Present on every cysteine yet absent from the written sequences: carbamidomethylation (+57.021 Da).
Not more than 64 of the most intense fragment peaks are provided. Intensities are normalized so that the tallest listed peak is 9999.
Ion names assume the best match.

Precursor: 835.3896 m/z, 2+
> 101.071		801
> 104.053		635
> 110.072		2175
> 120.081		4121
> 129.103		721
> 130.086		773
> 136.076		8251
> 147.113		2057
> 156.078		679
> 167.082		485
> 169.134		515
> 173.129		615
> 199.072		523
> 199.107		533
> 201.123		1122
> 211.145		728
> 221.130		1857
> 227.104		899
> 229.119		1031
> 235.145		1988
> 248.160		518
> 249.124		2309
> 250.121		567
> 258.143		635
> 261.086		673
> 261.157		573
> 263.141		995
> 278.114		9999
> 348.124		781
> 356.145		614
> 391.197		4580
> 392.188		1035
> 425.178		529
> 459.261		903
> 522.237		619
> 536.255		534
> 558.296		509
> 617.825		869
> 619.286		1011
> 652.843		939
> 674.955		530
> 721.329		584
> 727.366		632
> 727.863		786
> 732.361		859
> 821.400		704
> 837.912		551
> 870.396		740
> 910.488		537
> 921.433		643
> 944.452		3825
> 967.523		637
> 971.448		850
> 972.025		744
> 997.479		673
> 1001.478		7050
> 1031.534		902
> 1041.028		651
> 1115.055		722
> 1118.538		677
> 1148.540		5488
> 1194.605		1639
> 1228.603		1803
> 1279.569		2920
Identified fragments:
- 104.053: M immonium
- 120.081: F immonium
- 129.103: y1-H2O
- 130.086: y1-NH3
- 136.076: Y immonium
- 147.113: y1
- 201.123: internal DI-CO
- 229.119: internal DI
- 248.160: y2
- 250.121: a2
- 261.086: b2-NH3
- 278.114: b2
- 391.197: b3
- 459.261: y5
- 522.237: b4
- 619.286: y6
- 944.452: y9
- 1001.478: y10
- 1148.540: y11
- 1279.569: y12
Candidate: YNIMFGPDICGPGTK
Confidence: 0.99
Modifications: only the fixed ones
Mass error: +0.4 ppm
Bond coverage: 9 of 14
Protein: Calreticulin (CALR, P27797)
Protein's organism: Homo sapiens
Observed mass: 1668.765 Da

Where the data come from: The material is from Homo sapiens. Experimental condition: method: Q Exactive, LC-MS/MS. Dissociation method: HCD.